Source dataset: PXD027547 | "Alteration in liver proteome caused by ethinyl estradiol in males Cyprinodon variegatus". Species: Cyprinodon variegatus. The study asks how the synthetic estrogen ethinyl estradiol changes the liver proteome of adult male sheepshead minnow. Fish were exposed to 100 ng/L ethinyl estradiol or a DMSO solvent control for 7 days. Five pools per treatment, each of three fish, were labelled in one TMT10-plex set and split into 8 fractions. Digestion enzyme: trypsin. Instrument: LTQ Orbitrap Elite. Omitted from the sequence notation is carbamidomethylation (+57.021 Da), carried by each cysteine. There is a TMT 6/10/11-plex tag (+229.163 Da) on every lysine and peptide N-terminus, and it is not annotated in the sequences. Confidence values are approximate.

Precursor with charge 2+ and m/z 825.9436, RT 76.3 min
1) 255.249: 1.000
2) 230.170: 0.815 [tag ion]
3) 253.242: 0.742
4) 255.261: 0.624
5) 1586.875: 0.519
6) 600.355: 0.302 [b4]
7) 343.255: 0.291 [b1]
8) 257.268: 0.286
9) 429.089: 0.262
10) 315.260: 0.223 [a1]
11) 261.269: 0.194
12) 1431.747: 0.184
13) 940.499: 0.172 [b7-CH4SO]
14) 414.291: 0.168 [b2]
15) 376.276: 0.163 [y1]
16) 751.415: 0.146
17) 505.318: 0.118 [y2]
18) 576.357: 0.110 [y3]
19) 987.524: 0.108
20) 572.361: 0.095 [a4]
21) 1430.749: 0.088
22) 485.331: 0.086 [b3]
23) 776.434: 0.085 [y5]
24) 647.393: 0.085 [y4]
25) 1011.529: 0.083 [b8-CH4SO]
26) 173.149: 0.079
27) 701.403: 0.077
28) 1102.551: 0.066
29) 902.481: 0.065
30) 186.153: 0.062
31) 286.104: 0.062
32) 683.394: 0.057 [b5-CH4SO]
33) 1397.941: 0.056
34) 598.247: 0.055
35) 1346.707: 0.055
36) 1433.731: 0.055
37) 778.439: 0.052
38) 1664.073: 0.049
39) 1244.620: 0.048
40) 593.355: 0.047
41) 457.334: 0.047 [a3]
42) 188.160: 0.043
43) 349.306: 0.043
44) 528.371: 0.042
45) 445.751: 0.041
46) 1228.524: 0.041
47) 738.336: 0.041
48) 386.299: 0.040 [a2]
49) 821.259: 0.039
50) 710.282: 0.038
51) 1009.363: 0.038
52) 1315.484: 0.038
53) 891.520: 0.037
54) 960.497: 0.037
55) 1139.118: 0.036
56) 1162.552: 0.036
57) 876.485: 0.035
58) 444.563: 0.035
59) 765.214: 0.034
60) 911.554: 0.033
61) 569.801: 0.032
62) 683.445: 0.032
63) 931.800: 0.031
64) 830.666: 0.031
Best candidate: LAADM(+15.99)QEAAEK (confidence 0.99)
Theoretical neutral mass: 1649.8700 Da | Mass error: +1.6 ppm | Backbone bonds with an ion: 9 of 10 | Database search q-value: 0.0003 | Protein match: Hexose-6-phosphate dehydrogenase (glucose 1-dehydrogenase) (A0A3Q2CHZ9) | Location: 566-576 | Observed mass: 1649.873 Da | Residues whose order the peaks leave open: M5-Q6